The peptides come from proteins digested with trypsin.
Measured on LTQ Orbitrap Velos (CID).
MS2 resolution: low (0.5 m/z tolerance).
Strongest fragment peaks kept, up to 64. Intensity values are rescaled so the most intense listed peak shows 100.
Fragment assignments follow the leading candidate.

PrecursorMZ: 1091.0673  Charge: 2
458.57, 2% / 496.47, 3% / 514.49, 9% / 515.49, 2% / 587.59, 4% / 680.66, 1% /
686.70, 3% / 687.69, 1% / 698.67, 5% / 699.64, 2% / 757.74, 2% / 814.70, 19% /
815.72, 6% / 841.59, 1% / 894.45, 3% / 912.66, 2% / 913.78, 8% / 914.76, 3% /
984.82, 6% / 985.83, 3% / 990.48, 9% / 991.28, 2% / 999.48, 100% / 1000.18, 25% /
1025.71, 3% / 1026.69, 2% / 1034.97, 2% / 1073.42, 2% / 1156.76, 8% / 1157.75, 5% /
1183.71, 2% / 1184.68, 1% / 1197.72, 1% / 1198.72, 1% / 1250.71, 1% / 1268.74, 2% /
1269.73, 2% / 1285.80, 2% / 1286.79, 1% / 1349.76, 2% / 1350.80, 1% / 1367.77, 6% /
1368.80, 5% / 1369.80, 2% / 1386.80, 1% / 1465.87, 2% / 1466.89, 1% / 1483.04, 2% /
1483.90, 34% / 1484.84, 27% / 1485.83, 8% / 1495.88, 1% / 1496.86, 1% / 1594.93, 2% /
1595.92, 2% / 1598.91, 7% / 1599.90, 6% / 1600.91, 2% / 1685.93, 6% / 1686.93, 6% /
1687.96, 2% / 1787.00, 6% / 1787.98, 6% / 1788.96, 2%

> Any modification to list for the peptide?
Yes. Mods: a heavy SILAC label on K22.

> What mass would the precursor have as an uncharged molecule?
With 1.00728 as the proton mass, (m/z − 1.00728) × 2 = 2180.120 Da.

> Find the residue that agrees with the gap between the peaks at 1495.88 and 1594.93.
A difference of 99.05 is observed; it matches valine (V), residue mass 99.07.

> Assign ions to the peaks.
b5: 496.47
y5: 587.59
y6: 686.70
y6 isotope: 687.69
b7: 698.67
b7 isotope: 699.64
y8: 814.70
y8 isotope: 815.72
y9: 913.78
y9 isotope: 914.76
y10: 984.82
y10 isotope: 985.83
y20-H2O²⁺ or y20-NH3²⁺: 990.48
y20²⁺: 999.48
b10: 1025.71
b10 isotope: 1026.69
y12: 1156.76
y12 isotope: 1157.75
b12: 1197.72
b12 isotope: 1198.72
y13: 1285.80
y13 isotope: 1286.79
b14: 1367.77
y15: 1483.90
y15 isotope: 1484.84
b16: 1495.88
b16 isotope: 1496.86
b17: 1594.93
b17 isotope: 1595.92
y16: 1598.91
y16 isotope: 1599.90
y17: 1685.93
y17 isotope: 1686.93
y18: 1787.00
y18 isotope: 1787.98

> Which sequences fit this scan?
{"LAPITSDPTEATAVGAVEASFK(+6)": "confident"}

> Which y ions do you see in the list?
y5, y6, y8, y9, y10, y12, y13, y15, y16, y17, y18 and y20.